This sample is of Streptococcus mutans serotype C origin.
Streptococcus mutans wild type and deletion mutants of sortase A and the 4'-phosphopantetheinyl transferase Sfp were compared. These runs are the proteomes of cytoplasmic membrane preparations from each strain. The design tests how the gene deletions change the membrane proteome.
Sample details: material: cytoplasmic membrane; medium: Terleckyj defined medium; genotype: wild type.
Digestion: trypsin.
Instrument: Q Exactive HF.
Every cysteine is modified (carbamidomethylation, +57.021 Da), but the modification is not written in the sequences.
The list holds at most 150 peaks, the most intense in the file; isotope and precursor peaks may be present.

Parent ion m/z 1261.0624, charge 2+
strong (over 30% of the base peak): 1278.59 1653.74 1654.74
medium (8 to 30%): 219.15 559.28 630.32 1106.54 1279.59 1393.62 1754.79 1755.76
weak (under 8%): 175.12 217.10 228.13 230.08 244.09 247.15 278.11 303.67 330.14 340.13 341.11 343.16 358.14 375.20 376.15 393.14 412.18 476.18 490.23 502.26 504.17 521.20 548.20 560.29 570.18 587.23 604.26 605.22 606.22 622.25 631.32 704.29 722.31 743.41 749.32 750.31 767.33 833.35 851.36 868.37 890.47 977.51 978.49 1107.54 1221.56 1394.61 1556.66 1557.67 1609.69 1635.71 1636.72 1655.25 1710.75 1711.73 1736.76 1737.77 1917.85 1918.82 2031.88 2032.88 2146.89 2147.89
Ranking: {"FVQDNYTPYDGDESFLAGPTER": "firm"}
Molecular formula: C112H157N27O40
Theoretical neutral mass: 2520.1081 Da
Intensity explained: 85%
Bonds covered: 18 of 21
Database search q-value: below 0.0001
Precursor neutral mass: 2520.110 Da
Order taken from the database: F1-V2, P19-E21
Interpreted peaks:
y15+ 1653.74
y15+ isotope 1654.74
y12+ 1278.59
y16+ 1754.79
y5+ 559.28
y10+ 1106.54
y6+ 630.32
y12+ isotope 1279.59
y13+ 1393.62
a2+ 219.15
y15-H2O+ 1635.71
y9+ 977.51
y7+ 743.41
y17+ 1917.85
y4+ 502.26
b6+ 767.33
internal-QDN 358.14
internal-QD 244.09
y14+ 1556.66
b7-NH3+ 851.36
y13+ isotope 1394.61
y1+ 175.12
internal-DN 230.08
y15-H2O+ isotope 1636.72
y8+ 890.47
y18+ isotope 2032.88
y19+ isotope 2147.89
b2+ 247.15
y18+ 2031.88
internal-QDNY 521.20
y6+ isotope 631.32
b3+ 375.20
y10+ isotope 1107.54
b5+ 604.26
y19+ 2146.89
y16-H2O+ isotope 1737.77
y11+ 1221.56
internal-PYDGD 548.20
y14+ isotope 1557.67
y16-H2O+ 1736.76
b4+ 490.23
internal-VQD 343.16
b7+ 868.37
b6-NH3+ 750.31
internal-VQ 228.13
b6-H2O+ 749.32
internal-PYD 376.15
y5+ isotope 560.29
internal-DNY 393.14
internal-NY 278.11